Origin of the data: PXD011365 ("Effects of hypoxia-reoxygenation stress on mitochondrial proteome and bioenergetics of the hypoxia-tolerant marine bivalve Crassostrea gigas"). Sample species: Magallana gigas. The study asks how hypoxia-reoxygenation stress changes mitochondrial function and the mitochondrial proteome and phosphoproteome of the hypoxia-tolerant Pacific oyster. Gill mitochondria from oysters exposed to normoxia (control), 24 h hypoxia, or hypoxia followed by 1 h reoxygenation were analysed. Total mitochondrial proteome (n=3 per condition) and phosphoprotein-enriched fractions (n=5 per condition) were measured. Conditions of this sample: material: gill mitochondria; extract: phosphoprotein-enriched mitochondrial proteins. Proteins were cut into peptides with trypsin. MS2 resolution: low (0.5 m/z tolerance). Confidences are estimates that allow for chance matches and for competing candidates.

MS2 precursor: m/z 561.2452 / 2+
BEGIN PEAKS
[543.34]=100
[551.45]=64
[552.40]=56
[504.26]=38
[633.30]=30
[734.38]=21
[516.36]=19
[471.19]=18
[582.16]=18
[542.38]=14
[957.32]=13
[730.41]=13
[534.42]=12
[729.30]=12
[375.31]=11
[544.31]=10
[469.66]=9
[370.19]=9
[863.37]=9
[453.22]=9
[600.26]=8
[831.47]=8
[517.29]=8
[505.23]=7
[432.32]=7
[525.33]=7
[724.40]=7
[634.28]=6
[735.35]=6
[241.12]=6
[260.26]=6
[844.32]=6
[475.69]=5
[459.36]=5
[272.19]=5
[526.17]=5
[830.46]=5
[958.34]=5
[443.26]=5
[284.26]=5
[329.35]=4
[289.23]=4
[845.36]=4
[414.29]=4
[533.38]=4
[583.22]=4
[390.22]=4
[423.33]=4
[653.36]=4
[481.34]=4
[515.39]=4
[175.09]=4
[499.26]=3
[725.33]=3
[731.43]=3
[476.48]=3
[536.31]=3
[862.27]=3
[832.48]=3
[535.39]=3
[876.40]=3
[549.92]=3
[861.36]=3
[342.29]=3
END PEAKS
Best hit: EEETEEDIK, almost certain, 99%
Theoretical neutral mass: 1120.4772 Da
Explained intensity: 31%
Backbone bonds with an ion: 6 of 8
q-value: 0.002
Measured neutral mass: 1120.476 Da
Marked peaks: 504.26 = y(4) | 633.30 = y(5) | 734.38 = y(6) | 471.19 = b(4)-H2O | 957.32 = b(8)-H2O | 729.30 = b(6)-H2O | 375.31 = y(3) | 370.19 = b(3)-H2O | 863.37 = y(7) | 600.26 = b(5)-H2O | 505.23 = y(4) isotope | 634.28 = y(5) isotope | 735.35 = y(6) isotope | 241.12 = b(2)-H2O | 260.26 = y(2) | 844.32 = b(7)-H2O | 958.34 = b(8)-H2O isotope | 862.27 = b(7)